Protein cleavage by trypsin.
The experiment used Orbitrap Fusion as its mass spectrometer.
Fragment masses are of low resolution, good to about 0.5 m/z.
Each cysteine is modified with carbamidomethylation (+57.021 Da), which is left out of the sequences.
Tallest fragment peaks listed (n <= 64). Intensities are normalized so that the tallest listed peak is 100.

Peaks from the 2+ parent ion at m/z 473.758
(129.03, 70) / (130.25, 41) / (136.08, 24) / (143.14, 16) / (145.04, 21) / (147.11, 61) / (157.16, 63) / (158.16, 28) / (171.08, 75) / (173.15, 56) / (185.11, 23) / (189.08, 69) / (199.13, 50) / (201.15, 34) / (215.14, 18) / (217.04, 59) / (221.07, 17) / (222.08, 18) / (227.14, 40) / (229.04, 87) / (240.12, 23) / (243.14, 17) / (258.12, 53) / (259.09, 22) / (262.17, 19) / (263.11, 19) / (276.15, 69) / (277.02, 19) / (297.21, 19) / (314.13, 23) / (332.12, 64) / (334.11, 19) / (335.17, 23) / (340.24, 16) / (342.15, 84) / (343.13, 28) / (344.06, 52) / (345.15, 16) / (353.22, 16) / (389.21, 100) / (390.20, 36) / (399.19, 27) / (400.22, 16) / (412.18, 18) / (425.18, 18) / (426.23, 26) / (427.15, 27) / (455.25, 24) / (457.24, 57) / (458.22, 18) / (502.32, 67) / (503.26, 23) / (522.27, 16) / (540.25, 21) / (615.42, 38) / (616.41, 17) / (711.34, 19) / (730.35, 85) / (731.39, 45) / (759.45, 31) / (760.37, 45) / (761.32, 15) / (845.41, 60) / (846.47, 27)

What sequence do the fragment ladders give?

Precursor: m/z 473.758; charge: 2+; neutral mass: 945.501 Da.

y ions: C-terminus first, starting mass water plus a proton (19.018):
y1 147.11: +128.09 = K/Q
y2 276.15: +129.04 = E
y3 389.21: +113.06 = L/I
y4 502.32: +113.11 = L/I
y5 615.42: +113.10 = L/I
y6 730.35: +114.93 = D
y7 845.41: +115.06 = D
Subtracting the last y ion from MH+: 101.10 = T

b series, read from the N-terminus, beginning at a proton (1.007):
b2 217.04: +216.03 = a gap that fits D + T, or E + S (order open)
b3 332.12: +115.08 = D

TDDLLLEK, calculated mass 945.502 Da, is the peptide that was matched. These steps cannot tell L from I or K from Q.

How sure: 99%
Assignments: 389.21 (y3+); 730.35 (y6+); 189.08 (a2+); 276.15 (y2+); 502.32 (y4+); 332.12 (b3+); 147.11 (y1+); 845.41 (y7+); 217.04 (b2+); 199.13 (b2-H2O+); 731.39 (y6+ iso1); 615.42 (y5+); 390.20 (y3+ iso1); 427.15 (b4-H2O+); 846.47 (y7+ iso1); 503.26 (y4+ iso1); 314.13 (b3-H2O+); 540.25 (b5-H2O+); 616.41 (y5+ iso1)